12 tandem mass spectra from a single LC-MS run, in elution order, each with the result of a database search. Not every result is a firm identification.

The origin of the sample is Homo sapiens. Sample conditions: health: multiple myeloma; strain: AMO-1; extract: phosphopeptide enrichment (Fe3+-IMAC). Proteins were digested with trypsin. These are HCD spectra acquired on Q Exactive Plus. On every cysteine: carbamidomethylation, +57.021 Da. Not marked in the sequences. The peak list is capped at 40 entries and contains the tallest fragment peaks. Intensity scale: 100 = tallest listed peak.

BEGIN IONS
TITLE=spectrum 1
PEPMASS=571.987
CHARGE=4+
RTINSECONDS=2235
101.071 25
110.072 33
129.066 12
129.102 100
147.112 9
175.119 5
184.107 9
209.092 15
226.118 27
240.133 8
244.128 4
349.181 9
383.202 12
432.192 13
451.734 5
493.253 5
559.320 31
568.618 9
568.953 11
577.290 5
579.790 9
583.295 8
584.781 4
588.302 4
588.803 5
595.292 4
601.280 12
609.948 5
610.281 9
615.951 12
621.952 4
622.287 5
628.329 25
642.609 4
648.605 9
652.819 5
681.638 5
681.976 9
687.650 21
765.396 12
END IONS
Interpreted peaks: 175.119 [y1 +R], 349.181 [y3 +SS], 559.320 [y5 +PI], 432.192 [y7(2+) +HS(+79.97)], 244.128 [b2 +DK], 765.396 [y7-H3PO4], 383.202 [y7-H3PO4(2+)], 451.734 [y8-H3PO4(2+)], 579.790 [y11-H3PO4(2+)], 226.118 [b2-H2O], 101.071 [Q immonium], 110.072 [H immonium]
Call: DKPRS(+79.97)TS(+79.97)PAGQHHS(+79.97)PISSR
Posterior probability: 50%
Runners-up: DKPRST(+79.97)S(+79.97)PAGQHHS(+79.97)PISSR 30%; DKPRS(+79.97)T(+79.97)SPAGQHHS(+79.97)PISSR 10%
The fragments leave the site open.
Protein's organism: Homo sapiens

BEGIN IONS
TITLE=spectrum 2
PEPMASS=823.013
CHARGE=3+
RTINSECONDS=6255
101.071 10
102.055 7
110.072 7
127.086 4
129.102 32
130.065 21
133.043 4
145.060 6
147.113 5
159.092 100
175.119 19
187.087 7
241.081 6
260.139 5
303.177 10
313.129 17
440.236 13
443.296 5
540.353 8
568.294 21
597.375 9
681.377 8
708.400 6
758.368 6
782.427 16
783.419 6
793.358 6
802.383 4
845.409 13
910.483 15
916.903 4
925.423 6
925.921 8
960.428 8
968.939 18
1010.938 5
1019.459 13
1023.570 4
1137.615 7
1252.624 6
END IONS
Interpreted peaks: 175.119 [y1 +R], 303.177 [y2 +Q], 440.236 [y3 +H], 568.294 [y4 +Q], 681.377 [y5 +I], 782.427 [y6 +T], 910.483 [y7 +Q], 1023.570 [y8 +I], 1137.615 [y9 +N], 145.060 [b2 +GS], 758.368 [y13-H3PO4(2+)], 845.409 [y15-H3PO4(2+)], 925.423 [y16-H3PO4(2+)], 968.939 [y17-H3PO4(2+)], 1019.459 [y18-H3PO4(2+)], 313.129 [b3-H2O], 101.071 [Q immonium], 110.072 [H immonium], 133.043 [C(cam) immonium], 159.092 [W immonium], 925.921 [y16-H3PO4(2+) M+1]
Call: GSWTSCSSGS(+79.97)HDNIQTIQHQR at M+1
Posterior probability: 75%
Runners-up: GSWTSCS(+79.97)SGSHDNIQTIQHQR at M+1 10%; GSWTSCSS(+79.97)GSHDNIQTIQHQR at M+1 10%
The fragments leave the site open.
Protein's organism: Homo sapiens

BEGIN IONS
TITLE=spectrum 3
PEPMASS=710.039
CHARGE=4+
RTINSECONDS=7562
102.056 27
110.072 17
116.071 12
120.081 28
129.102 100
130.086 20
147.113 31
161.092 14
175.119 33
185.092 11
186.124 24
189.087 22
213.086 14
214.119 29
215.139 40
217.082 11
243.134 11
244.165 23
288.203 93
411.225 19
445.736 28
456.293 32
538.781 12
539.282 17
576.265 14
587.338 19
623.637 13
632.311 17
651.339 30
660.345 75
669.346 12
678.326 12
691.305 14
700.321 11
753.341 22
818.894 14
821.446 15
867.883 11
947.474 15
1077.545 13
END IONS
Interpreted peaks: 147.113 [y1 +K], 753.341 [y14(2+)], 214.119 [b2 +VN], 129.102 [y1-H2O], 130.086 [y1-NH3], 186.124 [a2], 102.056 [E immonium], 110.072 [H immonium], 120.081 [F immonium]
Call: VNFS(+79.97)EEGETEEDDQDSSHSSVTTVK at M+1
Posterior probability: 25%
Runners-up: VNFSEEGET(+79.97)EEDDQDSSHSSVTTVK at M+1 10%; VNFSEEGETEEDDQDSSHSS(+79.97)VTTVK at M+1 5%; something unlisted 60%
The fragments leave the site open.

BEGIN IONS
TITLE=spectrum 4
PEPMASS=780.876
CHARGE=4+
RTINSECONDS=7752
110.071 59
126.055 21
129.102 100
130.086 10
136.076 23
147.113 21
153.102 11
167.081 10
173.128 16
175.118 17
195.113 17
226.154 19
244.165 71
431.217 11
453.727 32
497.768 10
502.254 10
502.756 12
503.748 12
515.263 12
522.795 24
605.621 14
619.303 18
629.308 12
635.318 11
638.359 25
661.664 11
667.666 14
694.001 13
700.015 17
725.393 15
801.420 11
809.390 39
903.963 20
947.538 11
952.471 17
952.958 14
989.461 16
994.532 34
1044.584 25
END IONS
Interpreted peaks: 147.113 [y1 +K], 244.165 [y2 +P], 947.538 [y9], 1044.584 [y10 +P], 522.795 [y10(2+)], 129.102 [y1-H2O], 130.086 [y1-NH3], 226.154 [y2-H2O], 809.390 [b6-H3PO4], 453.727 [b7-H3PO4(2+)], 502.254 [b8-H3PO4(2+)], 619.303 [b10-H3PO4(2+)], 989.461 [b16-H3PO4(2+)], 195.113 [internal-PP], 110.071 [H immonium], 136.076 [Y immonium], 502.756 [b8-H3PO4(2+) M+1]
Call: KYREYS(+79.97)PPYAPSHQQYPPSHATPLPK at M+1
Posterior probability: 90%
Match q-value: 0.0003; Protein's organism: Homo sapiens

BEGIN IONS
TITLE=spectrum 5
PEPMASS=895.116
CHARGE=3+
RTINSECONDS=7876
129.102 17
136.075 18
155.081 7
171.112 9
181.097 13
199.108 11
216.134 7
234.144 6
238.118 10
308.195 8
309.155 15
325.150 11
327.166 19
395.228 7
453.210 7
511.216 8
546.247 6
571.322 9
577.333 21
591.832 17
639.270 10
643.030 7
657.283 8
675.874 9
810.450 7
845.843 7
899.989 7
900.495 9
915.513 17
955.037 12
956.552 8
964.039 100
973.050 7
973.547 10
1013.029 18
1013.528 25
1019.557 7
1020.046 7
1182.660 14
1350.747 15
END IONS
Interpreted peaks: 571.322 [y6], 1182.660 [y11], 591.832 [y11(2+)], 1350.747 [y13 +PA], 675.874 [y13(2+)], 1013.029 [y19(2+)], 657.283 [b7], 129.102 [y1-H2O], 810.450 [y16-H3PO4(2+)], 915.513 [y18-H3PO4(2+)], 964.039 [y19-H3PO4(2+)], 511.216 [b6-H2O], 639.270 [b7-H2O], 155.081 [internal-GP], 171.112 [internal-PT-CO], 181.097 [internal-PT-H2O], 199.108 [internal-PT], 308.195 [internal-PPL], 309.155 [internal-PTQ-H2O], 327.166 [internal-PTQ], 395.228 [internal-PPLS], 1013.528 [y19(2+) M+1]
Call: ADSGPTQPPLSLS(+79.97)PAPETKRPGQAAK at M+2
Posterior probability: 70%
Runners-up: ADSGPTQPPLS(+79.97)LSPAPETKRPGQAAK at M+2 20%
The fragments leave the site open.
Protein's organism: Homo sapiens

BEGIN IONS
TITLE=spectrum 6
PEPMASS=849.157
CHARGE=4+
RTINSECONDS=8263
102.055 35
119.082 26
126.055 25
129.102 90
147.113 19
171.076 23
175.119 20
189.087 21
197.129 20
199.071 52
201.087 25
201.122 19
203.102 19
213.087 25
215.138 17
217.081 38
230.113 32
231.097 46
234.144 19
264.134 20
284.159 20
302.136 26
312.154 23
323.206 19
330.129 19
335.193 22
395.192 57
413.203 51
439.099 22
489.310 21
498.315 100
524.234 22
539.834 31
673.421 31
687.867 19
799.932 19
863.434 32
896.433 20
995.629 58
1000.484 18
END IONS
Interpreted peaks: 147.113 [y1 +K], 234.144 [y2 +S], 335.193 [y3 +T], 673.421 [y6 +PLK], 995.629 [y9 +PPK], 498.315 [y9(2+)], 687.867 [y12(2+) +PTT(+79.97)], 217.081 [b2 +ES], 129.102 [y1-H2O], 489.310 [y9-H2O(2+)], 539.834 [y10-H3PO4(2+)], 199.071 [b2-H2O], 312.154 [b3-H2O], 413.203 [b4-H2O], 102.055 [a1], 189.087 [a2], 197.129 [internal-LT-H2O], 201.087 [internal-EA], 201.122 [internal-SL], 203.102 [internal-TE-CO], 213.087 [internal-TE-H2O], 215.138 [internal-LT], 231.097 [internal-TE], 302.136 [internal-TEA], 323.206 [internal-PPK], 330.129 [internal-EAE]
Call: ESLTEAEVATEKEGEDGDQPTT(+79.97)PPKPLKTSK at M+1
Posterior probability: 85%
Runners-up: something unlisted 15%
Protein's organism: Homo sapiens

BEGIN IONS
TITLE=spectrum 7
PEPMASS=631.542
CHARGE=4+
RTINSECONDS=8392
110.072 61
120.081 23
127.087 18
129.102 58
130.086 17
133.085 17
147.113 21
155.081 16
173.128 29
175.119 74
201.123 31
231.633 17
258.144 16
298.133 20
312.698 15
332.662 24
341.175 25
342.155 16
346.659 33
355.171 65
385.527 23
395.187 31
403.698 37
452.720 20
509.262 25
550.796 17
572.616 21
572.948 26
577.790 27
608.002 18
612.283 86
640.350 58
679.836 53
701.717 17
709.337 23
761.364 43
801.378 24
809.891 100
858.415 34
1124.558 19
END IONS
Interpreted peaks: 175.119 [y1 +R], 231.633 [y3(2+) +MR], 452.720 [y7(2+)], 509.262 [y8(2+) +L], 577.790 [y9(2+) +H], 385.527 [y9(3+)], 679.836 [y11(2+) +GF], 761.364 [y12(2+) +Y], 809.891 [y13(2+) +P], 858.415 [y14(2+) +P], 572.616 [y14(3+)], 801.378 [y13-NH3(2+)], 612.283 [b6-H3PO4], 709.337 [b7-H3PO4], 355.171 [b7-H3PO4(2+)], 403.698 [b8-H3PO4(2+)], 173.128 [internal-LS-CO], 201.123 [internal-LS], 342.155 [internal-GFH], 110.072 [H immonium], 120.081 [F immonium], 572.948 [y14(3+) M+1]
Call: GNTRNS(+79.97)PPPYGFHLSPEEMRR at M+1
Posterior probability: 90%
Runners-up: GNT(+79.97)RNSPPPYGFHLSPEEMRR at M+1 5%
The fragments leave the site open.
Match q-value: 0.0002; Protein's organism: Homo sapiens

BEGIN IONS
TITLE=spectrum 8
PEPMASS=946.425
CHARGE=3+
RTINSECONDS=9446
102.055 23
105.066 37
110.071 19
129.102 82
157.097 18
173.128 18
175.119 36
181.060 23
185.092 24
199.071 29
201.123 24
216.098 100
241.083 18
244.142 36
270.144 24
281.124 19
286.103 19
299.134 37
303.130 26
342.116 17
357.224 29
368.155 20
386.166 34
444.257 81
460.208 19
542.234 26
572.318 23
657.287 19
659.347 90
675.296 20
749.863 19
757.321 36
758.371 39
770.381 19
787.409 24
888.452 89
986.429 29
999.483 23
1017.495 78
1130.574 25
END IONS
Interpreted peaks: 175.119 [y1 +R], 342.116 [y2 +S(+79.97)], 542.234 [y4 +SL], 757.321 [y6 +SQ], 986.429 [y8 +TQ], 216.098 [b2 +SQ], 303.130 [b3 +S], 675.296 [b7], 244.142 [y2-H3PO4], 357.224 [y3-H3PO4], 444.257 [y4-H3PO4], 572.318 [y5-H3PO4], 659.347 [y6-H3PO4], 787.409 [y7-H3PO4], 888.452 [y8-H3PO4], 1017.495 [y9-H3PO4], 1130.574 [y10-H3PO4], 758.371 [y14-H3PO4(2+)], 199.071 [b2-NH3], 286.103 [b3-NH3], 657.287 [b7-H2O], 129.102 [internal-GV-CO], 157.097 [internal-GV], 173.128 [internal-SL-CO], 185.092 [internal-SP], 201.123 [internal-SL], 281.124 [internal-PSN-H2O], 299.134 [internal-PSN], 386.166 [internal-SPSN], 102.055 [E immonium]
Call: SQSSEGVSSLSSSPSNSLETQSQSLS(+79.97)R at M+1
Posterior probability: 98%
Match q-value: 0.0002; Protein's organism: Homo sapiens

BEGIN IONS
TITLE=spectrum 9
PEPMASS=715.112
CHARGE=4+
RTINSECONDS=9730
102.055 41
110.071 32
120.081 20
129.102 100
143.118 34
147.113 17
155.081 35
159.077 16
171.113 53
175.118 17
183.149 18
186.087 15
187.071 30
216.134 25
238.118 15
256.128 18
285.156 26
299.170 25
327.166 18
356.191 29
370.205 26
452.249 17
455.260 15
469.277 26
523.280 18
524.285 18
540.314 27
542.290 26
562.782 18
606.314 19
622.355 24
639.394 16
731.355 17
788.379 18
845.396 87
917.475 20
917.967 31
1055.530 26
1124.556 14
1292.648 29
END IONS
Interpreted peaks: 147.113 [y1 +K], 731.355 [y6], 788.379 [y7 +G], 845.396 [y8 +G], 1055.530 [y10 +PI], 171.113 [b2 +VA], 455.260 [b5 +VNA], 129.102 [y1-H2O], 1124.556 [y11-H3PO4], 562.782 [y11-H3PO4(2+)], 1292.648 [y13-H3PO4], 917.475 [y19-H3PO4(2+)], 622.355 [b7-NH3], 143.118 [a2], 238.118 [internal-PGT-H2O], 256.128 [internal-PGT], 285.156 [internal-AVN], 299.170 [internal-NAL], 327.166 [internal-PTQ], 356.191 [internal-AVNA], 370.205 [internal-NALA], 542.290 [internal-PGTASK], 102.055 [E immonium]
Call: VAVNALAVGEPGTASKPAS(+79.97)PIGGPTQEEK at M+2
Posterior probability: 90%
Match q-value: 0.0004; Protein's organism: Homo sapiens

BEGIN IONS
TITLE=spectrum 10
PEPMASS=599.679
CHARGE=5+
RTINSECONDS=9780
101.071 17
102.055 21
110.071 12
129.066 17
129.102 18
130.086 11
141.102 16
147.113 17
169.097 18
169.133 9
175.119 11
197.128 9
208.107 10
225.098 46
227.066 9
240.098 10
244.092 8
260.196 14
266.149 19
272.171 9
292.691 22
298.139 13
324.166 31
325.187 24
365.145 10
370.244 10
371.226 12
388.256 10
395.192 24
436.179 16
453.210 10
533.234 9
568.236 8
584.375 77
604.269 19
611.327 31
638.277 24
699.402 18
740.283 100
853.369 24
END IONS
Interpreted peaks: 147.113 [y1 +K], 260.196 [y2 +L], 388.256 [y3 +Q], 584.375 [y5 +PV], 292.691 [y5(2+)], 699.402 [y6 +D], 611.327 [y11(2+)], 225.098 [b2 +SH], 324.166 [b3 +V], 453.210 [b4 +E], 568.236 [b5 +D], 740.283 [b7 +GD], 853.369 [b8 +I], 129.102 [y1-H2O], 130.086 [y1-NH3], 370.244 [y3-H2O], 371.226 [y3-NH3], 129.066 [internal-AG], 141.102 [internal-AP-CO], 169.097 [internal-AP], 169.133 [internal-PV-CO], 197.128 [internal-PV], 244.092 [internal-QD], 266.149 [internal-APP], 298.139 [internal-PEA], 325.187 [internal-PVQ], 395.192 [internal-PEAP], 638.277 [internal-PPAEQD], 101.071 [Q immonium], 102.055 [E immonium], 110.071 [H immonium]
Call: SHVEDGDIAGAPASS(+79.97)PEAPPAEQDPVQLK at M+2
Posterior probability: 70%
Runners-up: SHVEDGDIAGAPAS(+79.97)SPEAPPAEQDPVQLK at M+2 20%
The fragments leave the site open.
Protein's organism: Homo sapiens

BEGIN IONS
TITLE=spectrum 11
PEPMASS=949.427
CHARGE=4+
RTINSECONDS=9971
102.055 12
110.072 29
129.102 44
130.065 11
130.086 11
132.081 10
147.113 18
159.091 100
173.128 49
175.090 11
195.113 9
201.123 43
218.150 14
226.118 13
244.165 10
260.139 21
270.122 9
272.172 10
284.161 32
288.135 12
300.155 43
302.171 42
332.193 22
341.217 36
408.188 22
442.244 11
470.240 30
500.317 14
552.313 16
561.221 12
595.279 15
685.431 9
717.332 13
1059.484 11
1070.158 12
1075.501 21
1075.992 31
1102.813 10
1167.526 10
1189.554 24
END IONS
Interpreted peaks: 147.113 [y1 +K], 218.150 [y2 +A], 332.193 [y3 +N], 1189.554 [y10], 595.279 [y10(2+)], 1075.501 [y19(2+)], 717.332 [y19(3+)], 1102.813 [y31(3+)], 201.123 [b2 +SL], 302.171 [b3 +T], 129.102 [y1-H2O], 130.086 [y1-NH3], 1167.526 [y21-H2O(2+)], 284.161 [b3-H2O], 470.240 [b4-H2O], 173.128 [a2], 195.113 [internal-PP], 260.139 [internal-TW-CO], 270.122 [internal-TW-H2O], 288.135 [internal-TW], 300.155 [internal-TTP], 102.055 [E immonium], 110.072 [H immonium], 159.091 [W immonium]
Call: SLTWPPSGS(+79.97)PSHAGTTPPENGLSEHPCETEQINAK at M+1
Posterior probability: 25%
Runners-up: SLTWPPSGSPSHAGTT(+79.97)PPENGLSEHPCETEQINAK at M+1 20%; SLTWPPSGSPS(+79.97)HAGTTPPENGLSEHPCETEQINAK at M+1 5%; SLTWPPS(+79.97)GSPSHAGTTPPENGLSEHPCETEQINAK at M+1 5%; something unlisted 45%
The fragments leave the site open.

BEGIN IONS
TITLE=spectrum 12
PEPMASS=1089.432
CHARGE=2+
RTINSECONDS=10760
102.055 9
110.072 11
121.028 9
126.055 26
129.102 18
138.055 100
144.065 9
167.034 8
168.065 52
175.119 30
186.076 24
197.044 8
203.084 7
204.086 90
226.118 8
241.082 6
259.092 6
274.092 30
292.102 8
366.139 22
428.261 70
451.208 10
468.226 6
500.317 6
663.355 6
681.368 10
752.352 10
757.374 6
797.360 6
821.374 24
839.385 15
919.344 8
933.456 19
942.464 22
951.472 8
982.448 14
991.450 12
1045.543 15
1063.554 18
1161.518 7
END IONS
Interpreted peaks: 175.119 [y1 +R], 428.261 [y4 +PGV], 1161.518 [y11], 203.084 [b2 +AM], 681.368 [y7-H3PO4], 1063.554 [y11-H3PO4], 468.226 [b5-H3PO4], 752.352 [b7-H3PO4], 919.344 [b8-H3PO4], 110.072 [H immonium]
Call: AMVS(+79.97)PFHS(+79.97)PPSTPSS(+79.97)PGVR
Posterior probability: 65%
Runners-up: AMVS(+79.97)PFHS(+79.97)PPST(+79.97)PSSPGVR 10%; AMVS(+79.97)PFHS(+79.97)PPSTPS(+79.97)SPGVR 5%; something unlisted 20%
The fragments leave the site open.